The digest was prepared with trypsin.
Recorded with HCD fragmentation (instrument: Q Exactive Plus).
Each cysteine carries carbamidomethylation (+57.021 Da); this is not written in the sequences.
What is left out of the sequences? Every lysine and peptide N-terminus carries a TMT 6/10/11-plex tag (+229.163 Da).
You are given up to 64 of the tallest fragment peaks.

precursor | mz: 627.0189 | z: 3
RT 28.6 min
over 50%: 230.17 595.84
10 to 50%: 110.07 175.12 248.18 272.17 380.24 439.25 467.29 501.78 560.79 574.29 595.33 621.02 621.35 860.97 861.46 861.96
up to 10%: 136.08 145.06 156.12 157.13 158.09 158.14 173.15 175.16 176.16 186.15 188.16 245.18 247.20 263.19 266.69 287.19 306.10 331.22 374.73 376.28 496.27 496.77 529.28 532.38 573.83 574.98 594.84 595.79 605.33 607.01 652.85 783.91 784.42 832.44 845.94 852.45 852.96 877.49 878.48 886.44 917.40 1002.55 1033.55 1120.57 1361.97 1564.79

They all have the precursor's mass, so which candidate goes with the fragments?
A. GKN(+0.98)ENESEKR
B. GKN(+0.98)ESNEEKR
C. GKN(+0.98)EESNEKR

A. Matched b and y ions per candidate: 14 for A, 10 for B and 10 for C.

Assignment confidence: 0.99
Ions assigned:
y1 175.12
y2 532.38
y2 2+ 266.69
y3 2+ 331.22
y4 2+ 374.73
y5 877.49
y5 2+ 439.25
y6 2+ 496.27
y7 1120.57
y7 2+ 560.79
b1 287.19
b3 2+ 380.24
b5 1002.55
b5 2+ 501.78
y1-NH3 158.09
parent-H2O 3+ 621.02
parent-NH3 3+ 621.35
intact tag 230.17
y6 2+ iso1 496.77